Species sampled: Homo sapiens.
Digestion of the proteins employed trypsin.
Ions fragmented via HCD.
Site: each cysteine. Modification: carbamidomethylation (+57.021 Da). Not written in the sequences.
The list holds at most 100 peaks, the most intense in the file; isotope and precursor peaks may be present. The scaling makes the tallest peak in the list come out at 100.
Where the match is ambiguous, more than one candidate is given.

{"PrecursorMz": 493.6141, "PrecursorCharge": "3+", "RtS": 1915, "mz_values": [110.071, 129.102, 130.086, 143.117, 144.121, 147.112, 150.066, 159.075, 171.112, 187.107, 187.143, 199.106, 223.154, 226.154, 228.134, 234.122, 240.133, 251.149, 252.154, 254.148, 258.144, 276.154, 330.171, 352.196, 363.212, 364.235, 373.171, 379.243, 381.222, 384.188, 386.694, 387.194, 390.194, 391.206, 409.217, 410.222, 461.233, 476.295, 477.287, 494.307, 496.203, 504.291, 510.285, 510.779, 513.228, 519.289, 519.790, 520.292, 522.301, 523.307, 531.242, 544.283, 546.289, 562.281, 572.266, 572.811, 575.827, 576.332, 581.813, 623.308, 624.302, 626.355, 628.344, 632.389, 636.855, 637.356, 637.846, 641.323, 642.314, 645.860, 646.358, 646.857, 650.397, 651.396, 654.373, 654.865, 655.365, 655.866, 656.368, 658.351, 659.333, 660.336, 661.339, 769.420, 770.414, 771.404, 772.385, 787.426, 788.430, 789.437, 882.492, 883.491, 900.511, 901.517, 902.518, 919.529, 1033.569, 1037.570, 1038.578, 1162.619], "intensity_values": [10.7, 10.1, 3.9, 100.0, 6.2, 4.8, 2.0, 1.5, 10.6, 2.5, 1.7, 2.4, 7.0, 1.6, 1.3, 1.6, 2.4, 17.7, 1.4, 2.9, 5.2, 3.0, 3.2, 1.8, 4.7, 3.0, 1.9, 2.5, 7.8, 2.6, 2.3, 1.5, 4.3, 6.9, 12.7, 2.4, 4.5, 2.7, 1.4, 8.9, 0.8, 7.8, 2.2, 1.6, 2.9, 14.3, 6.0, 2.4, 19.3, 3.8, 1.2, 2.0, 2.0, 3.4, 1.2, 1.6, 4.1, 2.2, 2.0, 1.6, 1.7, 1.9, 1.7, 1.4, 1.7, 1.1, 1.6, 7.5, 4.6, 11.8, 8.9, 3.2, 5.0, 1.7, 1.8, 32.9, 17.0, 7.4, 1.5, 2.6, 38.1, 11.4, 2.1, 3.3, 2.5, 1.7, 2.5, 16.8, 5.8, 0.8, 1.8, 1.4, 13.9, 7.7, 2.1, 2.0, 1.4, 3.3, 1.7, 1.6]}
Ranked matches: {"GIGTLHLKPTANQ[+0.9840]K": 0.98}
Theoretical neutral mass: 1477.8253 Da
Precursor error: -3.2 ppm
Taxon: Homo sapiens
Precursor neutral mass: 1477.820 Da
Residues the ladder does not order: G1-I2
Assigned peaks: y(1) 147.112 | y(2) 276.154 | y(3) 390.194 | y(4) 461.233 | y(5) 562.281 | y(6) 659.333 | y(6)^2 330.171 | y(7) 787.426 | y(8) 900.511 | y(9) 1037.570 | y(9)^2 519.289 | y(10)^2 575.827 | y(11)^2 626.355 | y(12)^2 654.865 | b(2) 171.112 | b(3) 228.134 | y(1)-H2O 129.102 | y(1)-NH3 130.086 | y(2)-H2O 258.144 | y(3)-NH3 373.171 | y(6)-H2O 641.323 | y(7)-H2O 769.420 | y(9)-H2O^2 510.285 | y(9)-NH3^2 510.779 | y(12)-H2O^2 645.860 | b(13)-NH3^2 658.351 | a(2) 143.117 | internal GT 159.075 | internal PT 199.106 | internal LH-CO 223.154 | internal KP 226.154 | internal LH 251.149 | internal TLH 352.196 | internal LHL 364.235 | internal HLK 379.243 | internal PTAN 384.188 | internal GTLH 409.217 | internal HLKP 476.295 | internal PTANQ[+0.9840] 513.228 | imm. H 110.071 | a(2)+i 144.121 | internal LH+i 252.154 | internal GTLH+i 410.222 | y(9)^2+i 519.790 | y(9)^2+2i 520.292 | y(10)^2+i 576.332 | y(12)-H2O^2+i 646.358 | y(12)-H2O^2+2i 646.857 | y(12)^2+i 655.365 | y(12)^2+2i 655.866 | y(12)^2+3i 656.368 | y(6)+i 660.336 | y(6)+2i 661.339 | y(7)+i 788.430 | y(7)+2i 789.437 | y(8)+i 901.517 | y(8)+2i 902.518 | y(9)+i 1038.578